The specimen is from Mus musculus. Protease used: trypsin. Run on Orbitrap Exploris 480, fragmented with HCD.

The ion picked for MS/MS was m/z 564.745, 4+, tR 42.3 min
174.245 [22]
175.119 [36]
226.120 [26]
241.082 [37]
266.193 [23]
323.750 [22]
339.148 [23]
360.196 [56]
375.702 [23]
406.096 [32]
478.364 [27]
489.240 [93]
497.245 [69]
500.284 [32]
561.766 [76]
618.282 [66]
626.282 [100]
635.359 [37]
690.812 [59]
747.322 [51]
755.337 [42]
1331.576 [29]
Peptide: RDLIHDQDEEEEEEEGQR
Confidence: high, 99%
Formula: C89H138N28O41; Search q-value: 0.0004; Source protein: NSFL1 cofactor p47 (Nsfl1c, Q9CZ44); Location: 76-93; Taxon: Mus musculus; Observed mass: 2254.951 Da; Peptide ends: one end was not made by the enzyme; Order not shown by the fragments: R1-H5, Q7-D8, G16-Q17
Fragment matches: [(175.12, "y1"), (360.20, "y3"), (375.70, "b6(2+)"), (489.24, "y4"), (497.25, "b8(2+)"), (561.77, "b9(2+)"), (618.28, "y5"), (626.28, "b10(2+)"), (635.36, "b5"), (690.81, "b11(2+)"), (747.32, "y6"), (755.34, "b12(2+)")]